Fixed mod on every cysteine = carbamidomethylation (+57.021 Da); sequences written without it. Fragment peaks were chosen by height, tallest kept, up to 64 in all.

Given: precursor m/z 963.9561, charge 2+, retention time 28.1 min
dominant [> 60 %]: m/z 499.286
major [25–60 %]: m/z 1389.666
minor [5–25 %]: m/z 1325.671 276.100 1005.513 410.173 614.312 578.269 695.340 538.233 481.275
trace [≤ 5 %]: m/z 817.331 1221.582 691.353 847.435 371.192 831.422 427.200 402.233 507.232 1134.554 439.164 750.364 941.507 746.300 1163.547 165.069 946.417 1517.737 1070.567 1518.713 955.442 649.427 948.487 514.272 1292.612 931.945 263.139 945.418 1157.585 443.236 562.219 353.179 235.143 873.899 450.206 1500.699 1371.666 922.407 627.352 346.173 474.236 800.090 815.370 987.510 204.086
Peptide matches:
#1 VYM(+15.99)QPASEGTGVIAGGAM(+15.99)R | 0.99
Modifications: oxidation on M3 and oxidation on M18; Formula: C80H131N23O28S2; Theoretical neutral mass: 1925.8975 Da; Mass error: +0.1 ppm; Intensity explained: 47%; Bond coverage: 13 of 18; Order not fixed by the main ion series: V1-Y2, G11-V12, G16-R19
Peak annotations:
1389.666 y(15)
1325.671 y(15)-CH4SO
276.100 internal GAM(+15.99)
1005.513 y(11)
410.173 b(3)
578.269 y(6)
695.340 y(15)++
538.233 b(4)
1221.582 y(13)
691.353 y(7)
847.435 y(9)
507.232 y(5)
1134.554 y(12)
439.164 internal YM(+15.99)Q
750.364 y(16)-H2O++
941.507 y(11)-CH4SO
1517.737 y(16)
955.442 precursor-NH3++
948.487 y(10)
514.272 y(6)-CH4SO
1292.612 y(14)
263.139 b(2)
1157.585 y(13)-CH4SO
443.236 y(5)-CH4SO
235.143 a(2)
450.206 y(4)
1500.699 y(16)-NH3
1371.666 y(15)-H2O
922.407 b(8)
627.352 y(7)-CH4SO
346.173 b(3)-CH4SO
474.236 b(4)-CH4SO
987.510 y(11)-H2O

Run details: The enzyme used for digestion was trypsin. Instrument = LTQ Orbitrap; fragmentation = HCD.